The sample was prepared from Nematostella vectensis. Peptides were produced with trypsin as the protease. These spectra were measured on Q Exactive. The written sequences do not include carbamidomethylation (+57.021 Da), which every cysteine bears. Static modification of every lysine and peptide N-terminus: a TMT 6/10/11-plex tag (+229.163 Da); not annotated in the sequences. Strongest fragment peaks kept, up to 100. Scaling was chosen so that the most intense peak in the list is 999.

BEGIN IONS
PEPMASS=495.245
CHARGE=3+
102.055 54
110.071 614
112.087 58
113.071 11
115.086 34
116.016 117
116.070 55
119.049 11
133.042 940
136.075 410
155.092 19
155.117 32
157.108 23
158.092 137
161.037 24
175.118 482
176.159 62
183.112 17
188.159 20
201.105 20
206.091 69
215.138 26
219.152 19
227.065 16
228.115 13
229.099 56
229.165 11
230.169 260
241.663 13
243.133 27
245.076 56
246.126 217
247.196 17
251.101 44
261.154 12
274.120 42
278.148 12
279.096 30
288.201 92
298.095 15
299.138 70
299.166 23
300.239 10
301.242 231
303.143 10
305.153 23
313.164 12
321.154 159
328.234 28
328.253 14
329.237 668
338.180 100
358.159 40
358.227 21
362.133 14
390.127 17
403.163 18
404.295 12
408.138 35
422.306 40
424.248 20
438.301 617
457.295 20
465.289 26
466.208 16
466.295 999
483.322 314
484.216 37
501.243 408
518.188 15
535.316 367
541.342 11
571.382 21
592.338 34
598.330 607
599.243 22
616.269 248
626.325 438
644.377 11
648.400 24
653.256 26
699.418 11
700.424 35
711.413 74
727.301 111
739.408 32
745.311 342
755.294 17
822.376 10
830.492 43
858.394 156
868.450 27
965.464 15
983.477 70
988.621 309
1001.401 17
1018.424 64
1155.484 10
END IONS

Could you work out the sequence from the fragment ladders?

In neutral form, the 3+ precursor at m/z 495.245 has a mass of 1482.713 Da.

y series, C-terminal residue first, counted from water plus a proton (19.018):
y1 175.118: +156.100 = R
y2 338.180: +163.062 = Y
y3 501.243: +163.063 = Y
y4 616.269: +115.026 = D
y5 745.311: +129.042 = E
y6 858.394: +113.083 = L/I
y7 1018.424: +160.030 = C(+57.02)
y8 1155.484: +137.060 = H
From the end of the y ladder to the whole peptide (MH+): 328.24 = V with the terminal +229.16

Here is the b series, read from the N-terminus and starting from a proton (1.007):
b1 329.237: +328.230 = V with the terminal +229.16
b2 466.295: +137.058 = H
b3 626.325: +160.030 = C(+57.02)
b4 739.408: +113.083 = L/I
b5 868.450: +129.042 = E
b6 983.477: +115.027 = D
Spacing between the final b ion and MH+ minus water: 482.23 = residues not identified by this step

Match = VHCLEDYYR, mass (calc.) = 1482.713 Da. The masses do not tell L from I, so that choice is not read from the ladders.

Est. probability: 99%
Ions assigned:
102.055 → imm(E)
110.071 → imm(H)
112.087 → imm(R-NH3)
133.042 → imm(C(cam))
136.075 → imm(Y)
157.108 → y1-H2O
158.092 → y1-NH3
175.118 → y1
215.138 → LE-CO internal
227.065 → ED-H2O internal
230.169 → whole tag
243.133 → LE internal
245.076 → ED internal
246.126 → CL-CO internal
251.101 → DY-CO internal
274.120 → CL internal
279.096 → DY internal
298.095 → HC internal
301.242 → a1
321.154 → y2-NH3
329.237 → b1
338.180 → y2
358.159 → LED internal
390.127 → EDY-H2O internal
403.163 → CLE internal
408.138 → EDY internal
438.301 → a2
466.295 → b2
484.216 → y3-NH3
501.243 → y3
518.188 → CLED internal
598.330 → a3
599.243 → y4-NH3
616.269 → y4
626.325 → b3
711.413 → a4
727.301 → y5-H2O
739.408 → b4
745.311 → y5
858.394 → y6
868.450 → b5
965.464 → b6-H2O
983.477 → b6
1001.401 → y7-NH3
1018.424 → y7
1155.484 → y8